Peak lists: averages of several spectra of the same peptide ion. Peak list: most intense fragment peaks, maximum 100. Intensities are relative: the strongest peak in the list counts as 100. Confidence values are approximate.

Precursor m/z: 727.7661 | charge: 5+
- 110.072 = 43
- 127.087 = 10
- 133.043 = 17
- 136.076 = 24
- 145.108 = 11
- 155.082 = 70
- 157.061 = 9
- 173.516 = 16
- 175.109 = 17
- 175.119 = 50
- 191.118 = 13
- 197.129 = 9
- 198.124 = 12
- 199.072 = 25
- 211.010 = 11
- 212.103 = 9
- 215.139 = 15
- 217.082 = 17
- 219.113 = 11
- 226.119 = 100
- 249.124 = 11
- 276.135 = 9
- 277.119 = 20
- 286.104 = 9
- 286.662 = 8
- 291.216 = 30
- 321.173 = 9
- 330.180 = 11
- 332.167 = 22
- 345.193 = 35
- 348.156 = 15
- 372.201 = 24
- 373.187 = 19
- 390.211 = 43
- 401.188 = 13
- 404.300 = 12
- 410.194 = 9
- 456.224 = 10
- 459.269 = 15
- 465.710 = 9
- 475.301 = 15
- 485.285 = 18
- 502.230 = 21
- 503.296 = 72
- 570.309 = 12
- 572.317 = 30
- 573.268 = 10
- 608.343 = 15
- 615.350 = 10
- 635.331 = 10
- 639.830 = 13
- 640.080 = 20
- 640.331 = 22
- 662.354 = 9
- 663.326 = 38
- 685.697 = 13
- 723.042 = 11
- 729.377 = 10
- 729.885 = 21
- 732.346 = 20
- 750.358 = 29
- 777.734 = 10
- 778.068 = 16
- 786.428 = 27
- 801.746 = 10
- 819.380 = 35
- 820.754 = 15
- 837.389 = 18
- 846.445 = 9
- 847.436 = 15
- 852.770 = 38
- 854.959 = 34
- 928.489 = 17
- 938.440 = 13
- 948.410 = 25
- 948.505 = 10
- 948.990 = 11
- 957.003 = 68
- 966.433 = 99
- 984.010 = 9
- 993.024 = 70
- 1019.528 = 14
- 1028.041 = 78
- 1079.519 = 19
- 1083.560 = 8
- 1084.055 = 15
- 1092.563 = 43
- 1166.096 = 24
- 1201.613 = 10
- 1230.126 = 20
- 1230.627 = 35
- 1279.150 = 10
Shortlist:
1. (itraq4)-SGTIC(cam)SSELPGAFEAAGFHLNEHLYNMIIRR 0.99
Mods: an iTRAQ 4-plex tag on the N-terminus and carbamidomethylation on C5; Chemical formula: C157[13C]3H248N45[15N]O47S2; Matched intensity: 74%; Bond coverage: 19 of 30
Fragment assignments: 226.119 is int. PGA, 966.433 is b8, 1028.041 is y17²⁺, 503.296 is b4, 155.082 is int. PG, 957.003 is y15²⁺, 175.119 is y1, 110.072 is imm. H, 390.211 is b3, 1092.563 is y18²⁺, 852.770 is y22³⁺, 663.326 is b5, 1230.627 is y21²⁺ 13C, 819.380 is b7-H2O, 854.959 is y13²⁺, 750.358 is b6, 786.428 is y12²⁺, 199.072 is int. SE-H2O, 372.201 is b3-H2O, 1166.096 is y19²⁺, 136.076 is imm. Y, 502.230 is int. PGAFE, 729.885 is y11²⁺, 732.346 is b6-H2O, 1230.126 is y21²⁺, 277.119 is int. FE, 373.187 is int. PGAF, 1079.519 is b9, 837.389 is b7, 485.285 is b4-H2O, 928.489 is y14²⁺, 133.043 is imm. C(cam), 217.082 is int. SE, 778.068 is y19³⁺ 13C, 215.139 is int. TI, 1084.055 is y18-NH3²⁺, 348.156 is int. AFE, 475.301 is a4, 608.343 is y9²⁺, 1019.528 is y17-NH3²⁺, 191.118 is int. AF-CO, 685.697 is y17³⁺, 938.440 is a8, 570.309 is y13³⁺, 145.108 is intact tag, 219.113 is int. AF, 249.124 is int. FE-CO, 948.505 is y7-NH3, 127.087 is int. PG-CO, 573.268 is int. PGAFEA, 635.331 is a5, 1201.613 is y20²⁺, 777.734 is y19³⁺, 984.010 is y16-NH3²⁺, 276.135 is int. GAF, 197.129 is int. TI-H2O, 846.445 is y13-NH3²⁺, 1083.560 is y18-H2O²⁺

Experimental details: Sample from Plasmodium falciparum. The method of fragmentation was HCD.